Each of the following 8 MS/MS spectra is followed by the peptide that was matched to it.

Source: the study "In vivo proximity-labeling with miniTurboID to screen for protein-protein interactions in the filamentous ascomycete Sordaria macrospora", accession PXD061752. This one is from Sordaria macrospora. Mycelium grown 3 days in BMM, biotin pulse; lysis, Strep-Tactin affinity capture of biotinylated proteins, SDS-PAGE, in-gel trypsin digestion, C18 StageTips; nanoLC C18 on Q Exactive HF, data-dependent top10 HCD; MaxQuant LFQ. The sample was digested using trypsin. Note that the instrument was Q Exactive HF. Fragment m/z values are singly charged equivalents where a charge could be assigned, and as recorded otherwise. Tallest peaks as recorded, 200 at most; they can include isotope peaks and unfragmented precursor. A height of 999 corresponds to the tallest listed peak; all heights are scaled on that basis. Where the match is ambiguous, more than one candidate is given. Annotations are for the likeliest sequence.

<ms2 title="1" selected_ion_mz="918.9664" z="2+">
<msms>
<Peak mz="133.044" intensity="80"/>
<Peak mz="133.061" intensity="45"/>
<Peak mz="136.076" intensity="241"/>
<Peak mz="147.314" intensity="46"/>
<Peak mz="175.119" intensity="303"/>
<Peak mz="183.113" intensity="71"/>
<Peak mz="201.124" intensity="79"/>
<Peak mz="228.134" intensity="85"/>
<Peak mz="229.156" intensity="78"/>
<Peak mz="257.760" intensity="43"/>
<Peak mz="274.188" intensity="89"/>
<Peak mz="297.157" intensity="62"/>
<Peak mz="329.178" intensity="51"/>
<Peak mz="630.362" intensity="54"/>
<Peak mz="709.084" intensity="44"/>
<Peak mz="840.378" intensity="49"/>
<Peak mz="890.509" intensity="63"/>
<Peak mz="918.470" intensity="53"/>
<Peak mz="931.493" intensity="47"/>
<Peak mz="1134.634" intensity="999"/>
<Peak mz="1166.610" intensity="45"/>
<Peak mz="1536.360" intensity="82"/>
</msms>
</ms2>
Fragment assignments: Imm-C(cam) (133.044), y1 (175.119), int. VT-18 (183.113), int. VT (201.124), b3 (228.134), b4 (329.178), y5 (630.362), y7 (890.509), y9 (1134.634)
Proposed peptide: AGVTDC[Carbamidomethyl]VPFFLLNLDR, fairly high
Monoisotopic mass: 1835.9240 Da; Error: -3.1 ppm; Protein: Hemerythrin-like domain-containing protein (SMACR_01557, A0A8S8ZWT3); Species: Sordaria macrospora

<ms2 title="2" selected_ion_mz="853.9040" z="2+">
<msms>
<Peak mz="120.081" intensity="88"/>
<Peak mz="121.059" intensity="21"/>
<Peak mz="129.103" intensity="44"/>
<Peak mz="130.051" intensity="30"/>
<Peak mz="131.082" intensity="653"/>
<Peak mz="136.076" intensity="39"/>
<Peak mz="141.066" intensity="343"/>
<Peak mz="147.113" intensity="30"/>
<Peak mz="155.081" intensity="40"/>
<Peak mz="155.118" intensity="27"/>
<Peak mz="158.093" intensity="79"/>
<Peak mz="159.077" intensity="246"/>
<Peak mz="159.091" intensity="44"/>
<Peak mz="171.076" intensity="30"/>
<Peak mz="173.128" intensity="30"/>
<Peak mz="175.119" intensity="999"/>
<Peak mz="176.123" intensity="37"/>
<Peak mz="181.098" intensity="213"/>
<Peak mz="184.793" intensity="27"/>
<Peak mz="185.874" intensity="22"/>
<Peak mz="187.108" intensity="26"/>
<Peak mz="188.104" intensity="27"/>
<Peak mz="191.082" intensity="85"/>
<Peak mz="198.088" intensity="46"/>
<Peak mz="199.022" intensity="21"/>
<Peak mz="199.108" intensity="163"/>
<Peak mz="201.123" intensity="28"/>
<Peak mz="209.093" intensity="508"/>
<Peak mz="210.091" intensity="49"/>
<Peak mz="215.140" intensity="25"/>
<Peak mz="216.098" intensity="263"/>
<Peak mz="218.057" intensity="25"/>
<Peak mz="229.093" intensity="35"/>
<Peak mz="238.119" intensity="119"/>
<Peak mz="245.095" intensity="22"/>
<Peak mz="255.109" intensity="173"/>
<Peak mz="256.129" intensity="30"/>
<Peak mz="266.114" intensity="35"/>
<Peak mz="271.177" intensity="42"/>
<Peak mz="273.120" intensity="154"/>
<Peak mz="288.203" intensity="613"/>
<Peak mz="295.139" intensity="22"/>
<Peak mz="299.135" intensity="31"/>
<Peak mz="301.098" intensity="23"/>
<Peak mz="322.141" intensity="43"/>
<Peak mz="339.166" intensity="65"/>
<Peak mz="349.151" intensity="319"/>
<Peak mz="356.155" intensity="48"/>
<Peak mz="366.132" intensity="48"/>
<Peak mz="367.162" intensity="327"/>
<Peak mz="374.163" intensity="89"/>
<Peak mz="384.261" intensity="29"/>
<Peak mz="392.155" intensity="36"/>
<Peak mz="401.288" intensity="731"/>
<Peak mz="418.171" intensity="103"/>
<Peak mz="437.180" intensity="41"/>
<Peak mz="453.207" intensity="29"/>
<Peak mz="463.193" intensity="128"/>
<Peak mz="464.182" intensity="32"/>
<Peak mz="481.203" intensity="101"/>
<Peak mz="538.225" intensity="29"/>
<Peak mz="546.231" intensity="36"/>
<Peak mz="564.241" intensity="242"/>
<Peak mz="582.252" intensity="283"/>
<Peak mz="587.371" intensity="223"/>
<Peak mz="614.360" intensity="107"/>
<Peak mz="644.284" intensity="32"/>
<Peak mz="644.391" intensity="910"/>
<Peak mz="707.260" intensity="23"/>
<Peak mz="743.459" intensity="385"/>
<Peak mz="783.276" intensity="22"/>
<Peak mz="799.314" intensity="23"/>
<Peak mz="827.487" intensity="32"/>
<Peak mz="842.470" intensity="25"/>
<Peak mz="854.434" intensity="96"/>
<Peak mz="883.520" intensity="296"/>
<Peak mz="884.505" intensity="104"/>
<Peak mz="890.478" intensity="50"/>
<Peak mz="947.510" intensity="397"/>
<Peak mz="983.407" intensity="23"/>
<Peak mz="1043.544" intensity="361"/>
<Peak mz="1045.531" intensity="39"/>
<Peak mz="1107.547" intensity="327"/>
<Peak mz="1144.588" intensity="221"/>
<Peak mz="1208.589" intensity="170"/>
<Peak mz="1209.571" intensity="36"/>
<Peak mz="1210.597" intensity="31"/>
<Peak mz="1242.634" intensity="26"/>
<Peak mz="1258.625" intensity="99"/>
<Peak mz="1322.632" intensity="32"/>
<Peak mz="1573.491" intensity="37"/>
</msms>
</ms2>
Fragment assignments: int. GT-28 (131.082), int. GT-18 (141.066), int. PG (155.081), y1-17 (158.093), int. GT (159.077), Imm-W (159.091), y1 (175.119), y1 13C (176.123), int. TN-28 (188.104), int. TN-18 (198.088), a2 (199.108), b2-18 (209.093), int. TN (216.098), int. GTN-18 (255.109), a3 (256.129), b3-18 (266.114), y2-17 (271.177), int. GTN (273.120), y2 (288.203), b4-18 (367.162), y3-17 (384.261), y3 (401.288), b5-18 (481.203), b6-18 (582.252), y4 (587.371), y5 (644.391), y6 (743.459), b8-18 (799.314), y8-64 (883.520), y7 (890.478), y8 (947.510), y9-64 (1043.544), y9 (1107.547), y10-64 (1144.588), y10 (1208.589), y11 (1322.632)
Proposed peptide: EPGTNTC[Carbamidomethyl]GM[Oxidation]VGWLIR, high
Monoisotopic mass: 1705.7916 Da; Error: +1.1 ppm; Protein: Biotin carboxylase (SMACR_09567, A0A8S8ZG96); Species: Sordaria macrospora

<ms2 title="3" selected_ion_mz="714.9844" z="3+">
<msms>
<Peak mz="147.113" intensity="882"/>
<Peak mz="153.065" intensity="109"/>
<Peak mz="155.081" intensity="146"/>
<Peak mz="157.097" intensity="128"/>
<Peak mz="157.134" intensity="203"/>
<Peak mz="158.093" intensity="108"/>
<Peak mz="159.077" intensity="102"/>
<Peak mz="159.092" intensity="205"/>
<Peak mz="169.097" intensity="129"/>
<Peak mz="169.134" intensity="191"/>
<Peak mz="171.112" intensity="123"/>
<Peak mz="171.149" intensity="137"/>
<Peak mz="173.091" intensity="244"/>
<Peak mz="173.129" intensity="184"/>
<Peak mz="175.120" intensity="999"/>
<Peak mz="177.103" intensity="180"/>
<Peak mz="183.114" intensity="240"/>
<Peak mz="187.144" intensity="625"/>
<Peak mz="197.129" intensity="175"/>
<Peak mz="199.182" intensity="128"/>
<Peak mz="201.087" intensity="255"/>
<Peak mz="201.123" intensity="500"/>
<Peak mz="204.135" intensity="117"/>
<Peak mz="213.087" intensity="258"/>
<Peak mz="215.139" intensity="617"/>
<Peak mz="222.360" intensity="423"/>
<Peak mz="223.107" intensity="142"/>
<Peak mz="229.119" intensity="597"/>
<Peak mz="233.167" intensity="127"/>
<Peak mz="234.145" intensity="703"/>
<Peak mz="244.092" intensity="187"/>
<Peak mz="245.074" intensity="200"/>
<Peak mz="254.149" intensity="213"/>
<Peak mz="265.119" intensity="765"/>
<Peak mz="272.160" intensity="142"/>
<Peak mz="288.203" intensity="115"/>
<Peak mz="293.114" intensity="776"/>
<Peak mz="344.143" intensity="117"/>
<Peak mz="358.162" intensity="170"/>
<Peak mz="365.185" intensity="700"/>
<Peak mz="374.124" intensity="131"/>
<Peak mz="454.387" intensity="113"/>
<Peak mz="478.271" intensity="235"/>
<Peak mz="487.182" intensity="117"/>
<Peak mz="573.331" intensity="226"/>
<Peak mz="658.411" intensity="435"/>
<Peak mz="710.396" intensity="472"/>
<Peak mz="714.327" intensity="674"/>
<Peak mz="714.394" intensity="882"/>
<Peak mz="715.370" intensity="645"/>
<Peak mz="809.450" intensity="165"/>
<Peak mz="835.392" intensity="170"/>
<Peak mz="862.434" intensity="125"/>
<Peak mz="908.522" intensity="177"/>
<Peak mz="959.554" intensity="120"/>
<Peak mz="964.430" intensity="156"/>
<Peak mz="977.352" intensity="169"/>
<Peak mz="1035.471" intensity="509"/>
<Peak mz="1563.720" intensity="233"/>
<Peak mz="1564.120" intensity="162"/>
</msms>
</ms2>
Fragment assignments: y1 (147.113), y2 (234.145), a2 (265.119), b2 (293.114), int. LDD (344.143), int. ELD (358.162), y3 (365.185), y4 (478.271), y7 (835.392), y8 (964.430), y9 (1035.471)
Proposed peptide: YELDDEETIAENNEIMSK, fairly high
Monoisotopic mass: 2141.9311 Da; Error: +0.1 ppm; Protein: Septin-type G domain-containing protein (SMACR_00919, A0A8S8ZRU6); Species: Sordaria macrospora

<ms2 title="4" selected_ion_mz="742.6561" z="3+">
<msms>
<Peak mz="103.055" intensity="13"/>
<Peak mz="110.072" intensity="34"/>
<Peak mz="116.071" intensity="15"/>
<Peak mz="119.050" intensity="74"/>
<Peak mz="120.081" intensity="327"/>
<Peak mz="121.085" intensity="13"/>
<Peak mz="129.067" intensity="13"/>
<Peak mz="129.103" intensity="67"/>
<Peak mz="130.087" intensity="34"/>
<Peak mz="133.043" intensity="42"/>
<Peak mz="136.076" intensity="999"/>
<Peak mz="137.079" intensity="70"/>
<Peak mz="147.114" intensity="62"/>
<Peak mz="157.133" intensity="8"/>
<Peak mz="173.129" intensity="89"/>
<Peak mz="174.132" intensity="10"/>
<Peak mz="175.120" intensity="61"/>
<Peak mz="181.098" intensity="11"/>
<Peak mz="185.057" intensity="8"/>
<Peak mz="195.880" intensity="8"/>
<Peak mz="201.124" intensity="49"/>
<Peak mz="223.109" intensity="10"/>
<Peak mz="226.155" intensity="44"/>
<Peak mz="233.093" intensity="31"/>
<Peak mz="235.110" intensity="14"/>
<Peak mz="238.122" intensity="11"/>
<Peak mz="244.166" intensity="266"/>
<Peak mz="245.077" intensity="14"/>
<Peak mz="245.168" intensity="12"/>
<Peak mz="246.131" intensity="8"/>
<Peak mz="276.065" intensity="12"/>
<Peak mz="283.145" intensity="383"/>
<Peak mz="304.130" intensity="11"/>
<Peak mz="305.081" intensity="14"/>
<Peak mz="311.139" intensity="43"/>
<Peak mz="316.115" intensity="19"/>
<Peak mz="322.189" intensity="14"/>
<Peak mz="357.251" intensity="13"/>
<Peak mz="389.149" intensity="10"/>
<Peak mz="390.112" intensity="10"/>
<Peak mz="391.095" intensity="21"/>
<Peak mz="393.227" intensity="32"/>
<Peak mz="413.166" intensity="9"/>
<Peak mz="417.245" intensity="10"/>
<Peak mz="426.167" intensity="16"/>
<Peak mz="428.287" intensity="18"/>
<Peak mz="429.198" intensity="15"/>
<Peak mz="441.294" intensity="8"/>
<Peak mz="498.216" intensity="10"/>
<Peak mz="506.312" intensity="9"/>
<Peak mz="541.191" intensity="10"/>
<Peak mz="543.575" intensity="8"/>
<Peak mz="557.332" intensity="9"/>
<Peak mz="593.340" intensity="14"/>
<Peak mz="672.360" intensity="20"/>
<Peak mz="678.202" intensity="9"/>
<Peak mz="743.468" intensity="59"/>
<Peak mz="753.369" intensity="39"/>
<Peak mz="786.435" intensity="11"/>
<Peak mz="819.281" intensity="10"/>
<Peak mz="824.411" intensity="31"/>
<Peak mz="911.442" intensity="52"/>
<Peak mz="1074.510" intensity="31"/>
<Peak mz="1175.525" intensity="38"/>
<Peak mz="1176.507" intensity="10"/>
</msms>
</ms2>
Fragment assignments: Imm-F (120.081), Imm-F 13C (121.085), Imm-C(cam) (133.043), Imm-Y (136.076), Imm-Y 13C (137.079), a2 (173.129), a2 13C (174.132), y1 (175.120), b2 (201.124), int. AY (235.110), int. DE (245.077), int. C[Carbamidomethyl]D (276.065), y2 (322.189), int. NC[Carbamidomethyl]D (390.112), y3 (393.227), y4 (506.312), y5 (593.340), y6 (753.369), y7 (824.411), y8 (911.442), y9 (1074.510)
Proposed peptide: SLYNC[Carbamidomethyl]DEQAAYSAC[Carbamidomethyl]SLAFR, high
Monoisotopic mass: 2224.9518 Da; Error: -2.4 ppm; Protein: Alpha-1,4 glucan phosphorylase (SMACR_09126, A0A8S8ZGG3); Species: Sordaria macrospora

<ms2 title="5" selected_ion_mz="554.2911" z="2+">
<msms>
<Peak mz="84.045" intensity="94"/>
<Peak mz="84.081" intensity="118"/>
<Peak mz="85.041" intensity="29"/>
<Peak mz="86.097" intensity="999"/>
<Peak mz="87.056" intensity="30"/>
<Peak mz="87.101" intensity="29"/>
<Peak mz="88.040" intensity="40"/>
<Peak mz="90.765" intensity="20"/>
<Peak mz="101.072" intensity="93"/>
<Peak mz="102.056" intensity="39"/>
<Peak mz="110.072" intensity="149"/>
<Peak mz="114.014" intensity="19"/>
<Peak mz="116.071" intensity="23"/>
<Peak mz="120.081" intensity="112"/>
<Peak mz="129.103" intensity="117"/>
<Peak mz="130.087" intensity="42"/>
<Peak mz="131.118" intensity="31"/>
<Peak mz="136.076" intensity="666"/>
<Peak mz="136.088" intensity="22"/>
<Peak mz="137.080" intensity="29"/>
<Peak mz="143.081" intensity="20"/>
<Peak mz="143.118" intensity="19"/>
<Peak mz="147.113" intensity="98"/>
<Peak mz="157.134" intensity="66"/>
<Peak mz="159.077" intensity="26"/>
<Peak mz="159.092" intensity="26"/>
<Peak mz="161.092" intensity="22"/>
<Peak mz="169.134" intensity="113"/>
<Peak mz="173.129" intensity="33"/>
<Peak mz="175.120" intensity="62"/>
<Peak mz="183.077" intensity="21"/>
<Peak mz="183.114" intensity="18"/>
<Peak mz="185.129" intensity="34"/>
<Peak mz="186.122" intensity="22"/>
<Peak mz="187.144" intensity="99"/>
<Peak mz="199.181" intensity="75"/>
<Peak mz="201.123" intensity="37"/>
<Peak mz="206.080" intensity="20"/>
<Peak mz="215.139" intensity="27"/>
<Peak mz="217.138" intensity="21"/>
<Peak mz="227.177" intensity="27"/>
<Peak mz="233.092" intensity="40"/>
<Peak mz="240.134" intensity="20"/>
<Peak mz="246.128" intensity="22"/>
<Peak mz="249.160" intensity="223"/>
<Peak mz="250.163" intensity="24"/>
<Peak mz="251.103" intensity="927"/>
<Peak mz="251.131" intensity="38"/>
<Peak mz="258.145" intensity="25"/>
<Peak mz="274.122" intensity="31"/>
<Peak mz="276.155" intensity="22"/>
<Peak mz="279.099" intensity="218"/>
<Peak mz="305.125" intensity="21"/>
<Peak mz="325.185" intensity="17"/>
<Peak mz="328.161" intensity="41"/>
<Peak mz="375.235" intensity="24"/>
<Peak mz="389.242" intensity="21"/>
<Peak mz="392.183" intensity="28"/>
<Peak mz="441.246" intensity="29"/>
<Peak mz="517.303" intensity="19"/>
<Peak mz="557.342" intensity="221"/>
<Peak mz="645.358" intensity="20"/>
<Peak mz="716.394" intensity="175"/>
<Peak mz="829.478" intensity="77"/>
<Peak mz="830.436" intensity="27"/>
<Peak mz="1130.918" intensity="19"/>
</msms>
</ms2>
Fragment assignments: Imm-E-18 (84.045), Imm-K-17 (84.081), Imm-L/I (86.097), Imm-L/I 13C (87.101), a1 (88.040), Imm-Q (101.072), Imm-E (102.056), y1-18 (129.103), y1-17 (130.087), Imm-Y (136.076), Imm-Y 13C (137.080), y1 (147.113), int. LA-28 (157.134), int. LA (185.129), a2 (251.103), y2-18 (258.145), y2 (276.155), b2 (279.099), int. AQQ (328.161), y3 (389.242), b3 (392.183), int. LAQQ (441.246), y4 (517.303), y5 (645.358), y6 (716.394), y7 (829.478)
Proposed peptide: DYLAQQIEK, fairly high
Monoisotopic mass: 1106.5608 Da; Error: +6.2 ppm; Protein: Glucose-methanol-choline oxidoreductase N-terminal domain-containing protein (SMACR_09243, A0A8S8ZPN5); Species: Sordaria macrospora

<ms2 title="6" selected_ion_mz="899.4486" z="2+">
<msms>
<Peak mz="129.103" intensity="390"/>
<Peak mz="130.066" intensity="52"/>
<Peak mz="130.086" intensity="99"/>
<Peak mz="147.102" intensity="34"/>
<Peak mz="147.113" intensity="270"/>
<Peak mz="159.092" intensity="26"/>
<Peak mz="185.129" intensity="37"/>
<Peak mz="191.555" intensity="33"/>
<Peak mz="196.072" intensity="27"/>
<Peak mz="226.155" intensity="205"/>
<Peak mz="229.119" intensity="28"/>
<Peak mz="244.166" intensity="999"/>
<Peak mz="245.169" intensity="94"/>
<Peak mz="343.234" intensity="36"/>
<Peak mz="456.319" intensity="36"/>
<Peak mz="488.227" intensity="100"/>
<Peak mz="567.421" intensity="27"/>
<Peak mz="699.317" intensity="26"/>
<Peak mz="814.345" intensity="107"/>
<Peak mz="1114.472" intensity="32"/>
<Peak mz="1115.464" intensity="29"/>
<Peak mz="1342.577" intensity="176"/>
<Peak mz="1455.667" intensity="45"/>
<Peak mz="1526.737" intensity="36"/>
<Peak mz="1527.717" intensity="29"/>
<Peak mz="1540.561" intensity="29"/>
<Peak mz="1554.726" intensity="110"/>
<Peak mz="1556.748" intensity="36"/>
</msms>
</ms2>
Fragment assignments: y1-18 (129.103), y1-17 (130.086), y1 (147.113), Imm-W (159.092), y2-18 (226.155), int. ID (229.119), y2 (244.166), y2 13C (245.169), y3 (343.234), y4 (456.319), b4 (488.227), b6 (699.317), b7 (814.345), b9 (1114.472), b11 (1342.577), b12 (1455.667), a13 (1526.737), b13 (1554.726)
Proposed peptide: [Gln->pyro-Glu]-QYGRPNDWNIDLVPK, high
Monoisotopic mass: 1796.8846 Da; Error: -1.1 ppm; Protein: Rab GDP dissociation inhibitor (SMACR_01701, A0A8S9A132); Species: Sordaria macrospora

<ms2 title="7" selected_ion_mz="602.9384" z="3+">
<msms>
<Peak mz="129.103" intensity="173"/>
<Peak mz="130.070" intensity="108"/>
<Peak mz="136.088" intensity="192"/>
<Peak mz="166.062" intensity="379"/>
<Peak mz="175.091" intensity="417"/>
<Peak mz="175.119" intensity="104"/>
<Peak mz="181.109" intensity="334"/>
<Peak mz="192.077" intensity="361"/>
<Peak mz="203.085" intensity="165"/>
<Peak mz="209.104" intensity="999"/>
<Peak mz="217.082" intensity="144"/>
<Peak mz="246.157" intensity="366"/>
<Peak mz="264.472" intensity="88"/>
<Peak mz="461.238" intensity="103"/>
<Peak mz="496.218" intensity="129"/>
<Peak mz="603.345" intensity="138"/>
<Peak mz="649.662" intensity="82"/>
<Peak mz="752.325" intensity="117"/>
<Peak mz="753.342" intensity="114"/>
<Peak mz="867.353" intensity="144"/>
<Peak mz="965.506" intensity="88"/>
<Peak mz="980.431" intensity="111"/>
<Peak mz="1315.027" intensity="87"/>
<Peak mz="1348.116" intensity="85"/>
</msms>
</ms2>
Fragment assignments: y1 (175.119), a2 (181.109), b2 (209.104), int. SE (217.082), y2 (246.157), b5 (496.218), y6 (752.325), y7 (867.353), y8 (980.431)
Proposed peptide: AHSEAPPHIDFDDEAR, fairly high
Monoisotopic mass: 1805.7969 Da; Error: -1.9 ppm; Protein: DUF8035 domain-containing protein (SMACR_01312, A0A8S8ZXL7); Species: Sordaria macrospora

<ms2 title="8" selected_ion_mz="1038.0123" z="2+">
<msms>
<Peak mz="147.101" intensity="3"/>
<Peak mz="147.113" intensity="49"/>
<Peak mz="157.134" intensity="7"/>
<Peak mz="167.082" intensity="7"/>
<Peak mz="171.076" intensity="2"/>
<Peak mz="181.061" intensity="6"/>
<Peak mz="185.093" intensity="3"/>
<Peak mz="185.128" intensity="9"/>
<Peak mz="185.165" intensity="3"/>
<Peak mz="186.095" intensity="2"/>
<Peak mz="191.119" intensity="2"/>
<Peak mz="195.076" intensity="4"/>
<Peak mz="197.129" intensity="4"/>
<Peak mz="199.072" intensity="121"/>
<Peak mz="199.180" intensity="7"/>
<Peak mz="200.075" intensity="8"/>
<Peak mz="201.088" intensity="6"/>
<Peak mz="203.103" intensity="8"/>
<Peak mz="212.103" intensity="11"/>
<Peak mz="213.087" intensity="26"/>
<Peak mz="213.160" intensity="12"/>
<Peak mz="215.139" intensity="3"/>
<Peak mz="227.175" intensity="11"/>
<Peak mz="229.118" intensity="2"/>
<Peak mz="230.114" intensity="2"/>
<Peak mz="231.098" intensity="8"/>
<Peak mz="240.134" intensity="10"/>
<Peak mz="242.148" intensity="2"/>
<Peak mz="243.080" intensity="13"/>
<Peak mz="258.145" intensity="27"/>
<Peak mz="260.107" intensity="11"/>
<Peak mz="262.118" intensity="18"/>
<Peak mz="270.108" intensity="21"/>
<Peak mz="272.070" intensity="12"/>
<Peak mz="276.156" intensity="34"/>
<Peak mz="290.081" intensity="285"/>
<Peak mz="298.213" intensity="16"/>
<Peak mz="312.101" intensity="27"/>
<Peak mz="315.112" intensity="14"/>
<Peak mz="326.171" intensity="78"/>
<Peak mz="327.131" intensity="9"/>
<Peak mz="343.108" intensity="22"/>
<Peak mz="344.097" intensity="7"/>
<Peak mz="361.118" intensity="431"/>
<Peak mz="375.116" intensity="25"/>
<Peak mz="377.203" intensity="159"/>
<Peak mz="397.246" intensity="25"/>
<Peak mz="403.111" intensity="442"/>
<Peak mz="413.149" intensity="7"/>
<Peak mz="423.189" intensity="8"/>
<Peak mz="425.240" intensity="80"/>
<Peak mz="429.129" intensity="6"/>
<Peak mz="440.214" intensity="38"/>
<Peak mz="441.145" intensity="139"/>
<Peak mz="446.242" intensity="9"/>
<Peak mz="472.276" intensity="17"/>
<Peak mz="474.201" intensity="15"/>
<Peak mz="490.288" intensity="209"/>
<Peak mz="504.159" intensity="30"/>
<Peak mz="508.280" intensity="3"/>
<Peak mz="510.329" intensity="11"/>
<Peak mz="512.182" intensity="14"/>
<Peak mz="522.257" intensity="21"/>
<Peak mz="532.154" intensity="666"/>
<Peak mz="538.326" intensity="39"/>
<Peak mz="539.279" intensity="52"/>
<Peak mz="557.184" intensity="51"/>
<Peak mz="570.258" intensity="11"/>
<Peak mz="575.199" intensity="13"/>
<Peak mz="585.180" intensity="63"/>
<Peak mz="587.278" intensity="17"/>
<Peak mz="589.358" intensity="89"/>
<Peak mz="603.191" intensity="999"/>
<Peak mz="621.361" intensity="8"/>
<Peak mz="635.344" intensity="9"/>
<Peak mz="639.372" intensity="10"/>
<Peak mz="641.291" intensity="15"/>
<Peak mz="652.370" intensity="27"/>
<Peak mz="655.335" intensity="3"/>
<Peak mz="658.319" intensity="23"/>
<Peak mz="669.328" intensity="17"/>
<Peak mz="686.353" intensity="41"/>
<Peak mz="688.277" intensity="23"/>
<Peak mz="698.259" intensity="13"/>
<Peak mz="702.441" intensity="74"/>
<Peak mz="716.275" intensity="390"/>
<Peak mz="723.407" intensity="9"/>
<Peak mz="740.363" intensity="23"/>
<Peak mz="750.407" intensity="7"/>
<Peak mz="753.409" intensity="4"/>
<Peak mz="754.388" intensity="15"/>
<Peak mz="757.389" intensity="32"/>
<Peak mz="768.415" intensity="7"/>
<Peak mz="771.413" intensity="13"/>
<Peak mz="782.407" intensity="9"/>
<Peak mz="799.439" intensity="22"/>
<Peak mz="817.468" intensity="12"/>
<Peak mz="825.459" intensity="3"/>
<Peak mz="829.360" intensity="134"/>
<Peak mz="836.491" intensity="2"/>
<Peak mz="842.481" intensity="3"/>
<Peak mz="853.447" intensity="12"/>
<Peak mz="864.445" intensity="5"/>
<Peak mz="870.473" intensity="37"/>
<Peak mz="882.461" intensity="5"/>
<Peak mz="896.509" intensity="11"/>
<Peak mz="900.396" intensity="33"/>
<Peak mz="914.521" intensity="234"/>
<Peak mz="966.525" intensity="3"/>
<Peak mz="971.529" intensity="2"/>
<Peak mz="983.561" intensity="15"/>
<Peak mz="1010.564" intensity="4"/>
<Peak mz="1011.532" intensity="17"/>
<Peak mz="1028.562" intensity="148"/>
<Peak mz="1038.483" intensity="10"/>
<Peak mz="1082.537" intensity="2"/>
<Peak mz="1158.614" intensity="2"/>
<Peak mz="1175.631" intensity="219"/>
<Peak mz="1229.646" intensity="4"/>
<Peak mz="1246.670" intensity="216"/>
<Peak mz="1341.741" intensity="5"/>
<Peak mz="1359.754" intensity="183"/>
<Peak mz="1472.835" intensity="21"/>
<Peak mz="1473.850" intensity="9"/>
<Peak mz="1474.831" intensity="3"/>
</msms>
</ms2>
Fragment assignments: y1 (147.113), int. AI-28 (157.134), int. PD-28 (185.093), int. AI (185.128), int. LV-28 (185.165), int. IT-18 (197.129), int. IL-28 (199.180), int. EA (201.088), int. TE-28 (203.103), int. NP (212.103), int. PD (213.087), int. LV (213.160), int. IT (215.139), int. IL (227.175), int. DL (229.118), int. TE (231.098), b2 (243.080), y2-18 (258.145), int. FN (262.118), int. C[Carbamidomethyl]E-18 (272.070), y2 (276.156), int. C[Carbamidomethyl]E (290.081), int. AIL (298.213), int. PDL (326.171), int. NPD (327.131), int. C[Carbamidomethyl]EA-18 (343.108), int. C[Carbamidomethyl]EA (361.118), a3 (375.116), y3 (377.203), b3 (403.111), int. PDLV (425.240), int. NPDL (440.214), int. LAFN (446.242), y4-18 (472.276), int. C[Carbamidomethyl]EAI (474.201), y4 (490.288), a4 (504.159), b4 (532.154), int. PDLVI (538.326), a5 (575.199), b5-18 (585.180), y5 (589.358), b5 (603.191), int. PDLVIT (639.372), a6 (688.277), b6-18 (698.259), y6 (702.441), b6 (716.275), y7 (817.468), b7 (829.360), y8-18 (896.509), b8 (900.396), y8 (914.521), y9-17 (1011.532), y9 (1028.562), y10-17 (1158.614), y10 (1175.631), y11-17 (1229.646), y11 (1246.670), y12-18 (1341.741), y12 (1359.754), y13 (1472.835), y13 13C (1473.850)
Proposed peptide: [Gln->pyro-Glu]-QMC[Carbamidomethyl]EAILAFNPDLVITEK, high
Monoisotopic mass: 2074.0115 Da; Error: -0.7 ppm; Protein: T-complex protein 1 subunit gamma (SMACR_02519, A0A8S8ZL63); Species: Sordaria macrospora